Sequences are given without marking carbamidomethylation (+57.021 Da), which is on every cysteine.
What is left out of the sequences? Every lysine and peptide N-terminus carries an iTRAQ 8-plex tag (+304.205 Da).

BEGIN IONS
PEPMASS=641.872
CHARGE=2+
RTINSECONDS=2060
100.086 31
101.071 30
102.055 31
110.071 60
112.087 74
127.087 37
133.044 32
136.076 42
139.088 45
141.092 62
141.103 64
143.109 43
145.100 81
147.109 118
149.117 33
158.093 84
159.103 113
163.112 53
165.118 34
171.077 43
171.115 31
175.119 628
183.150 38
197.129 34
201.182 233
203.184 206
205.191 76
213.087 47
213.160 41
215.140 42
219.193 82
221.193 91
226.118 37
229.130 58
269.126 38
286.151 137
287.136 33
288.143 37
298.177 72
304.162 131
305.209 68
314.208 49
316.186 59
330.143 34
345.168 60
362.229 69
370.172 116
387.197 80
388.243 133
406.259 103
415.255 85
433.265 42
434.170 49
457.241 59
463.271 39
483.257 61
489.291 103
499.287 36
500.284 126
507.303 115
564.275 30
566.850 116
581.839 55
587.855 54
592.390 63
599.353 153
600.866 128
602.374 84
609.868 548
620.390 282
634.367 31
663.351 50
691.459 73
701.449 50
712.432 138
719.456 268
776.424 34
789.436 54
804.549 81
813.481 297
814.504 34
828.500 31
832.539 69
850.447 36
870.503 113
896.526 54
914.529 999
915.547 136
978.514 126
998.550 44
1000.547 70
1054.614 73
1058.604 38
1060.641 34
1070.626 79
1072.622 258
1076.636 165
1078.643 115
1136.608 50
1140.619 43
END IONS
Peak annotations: y1 = 175.119, p-CH4SO(2+) = 609.868, y7-CH4SO = 813.481, b3 = 620.390, b4 = 719.456, y6-CH4SO = 712.432, y2-H2O = 286.151, y2 = 304.162, y4-CH4SO = 500.284, b2 = 507.303, b1 = 406.259, b2-H2O = 489.291, y1-NH3 = 158.093, b3-H2O = 602.374, a5 = 804.549, y3-CH4SO = 387.197, imm R-NH3 = 112.087, a4 = 691.459, b5 = 832.539, intact tag = 305.209, a3 = 592.390, y5 = 663.351, b4-H2O = 701.449, TLV internal = 314.208, y3-NH3 = 434.170, y6 = 776.424, y2-NH3 = 287.136, imm E = 102.055, y4 = 564.275
Sequence: TTLVIM[Oxidation]ER [99%]
Modified residues: oxidation on M6
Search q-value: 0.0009
Protein match: Importin subunit beta-1 (KPNB1, A0A452ENC7)
Protein positions: 550-557
Precursor neutral mass: 1281.729 Da

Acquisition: Taxon: Capra hircus. Sample conditions: strain: Anhui white goat; material: ovary; itraq mix: prepubertal and pubertal ovaries. Digestion enzyme: trypsin. The instrument used was Q Exactive HF.